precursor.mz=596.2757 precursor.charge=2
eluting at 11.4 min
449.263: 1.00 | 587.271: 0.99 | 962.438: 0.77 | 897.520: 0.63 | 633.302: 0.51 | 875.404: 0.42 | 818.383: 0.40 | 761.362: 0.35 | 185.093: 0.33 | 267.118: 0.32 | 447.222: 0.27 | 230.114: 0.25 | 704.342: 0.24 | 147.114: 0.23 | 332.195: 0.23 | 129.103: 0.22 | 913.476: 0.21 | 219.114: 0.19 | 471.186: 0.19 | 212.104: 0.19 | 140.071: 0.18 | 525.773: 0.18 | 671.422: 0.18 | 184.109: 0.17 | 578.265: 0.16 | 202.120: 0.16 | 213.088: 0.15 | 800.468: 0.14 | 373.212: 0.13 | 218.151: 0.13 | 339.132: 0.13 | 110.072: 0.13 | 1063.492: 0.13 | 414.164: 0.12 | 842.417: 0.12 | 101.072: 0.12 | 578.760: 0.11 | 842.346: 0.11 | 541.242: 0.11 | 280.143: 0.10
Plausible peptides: {"QTSGGGAWDNAK": "99%"}
Modifications: none
Precursor error: +4.4 ppm
Backbone bonds with an ion: 11 of 11
Protein match: K(+)-insensitive pyrophosphate-energized proton pump (hppA, A0A1M6C5N9)
Position in protein: 600-611
Fragment ions: 101.072 a(1), 129.103 y(1)-H2O, 147.114 y(1), 202.120 a(2), 212.104 b(2)-H2O, 213.088 b(2)-NH3, 218.151 y(2), 230.114 b(2), 332.195 y(3), 414.164 b(5)-NH3, 447.222 y(4), 471.186 b(6)-NH3, 541.242 b(7)-H2O, 587.271 p-H2O 2+, 633.302 y(5), 704.342 y(6), 761.362 y(7), 818.383 y(8), 842.346 b(9)-H2O, 875.404 y(9), 962.438 y(10), 1063.492 y(11)

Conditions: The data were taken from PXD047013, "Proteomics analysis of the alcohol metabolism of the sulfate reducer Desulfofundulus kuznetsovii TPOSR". The sample originates from Desulfofundulus sp. TPOSR. Conditions of this sample: strain: TPOSR (DSM 110707); genome: GCF_011393055.1; material: cells; treatment: methanol (20 mM) as electron donor; time: mid-exponential phase. The protease used was trypsin. Instrument: Orbitrap Exploris 480 (fragmentation by HCD).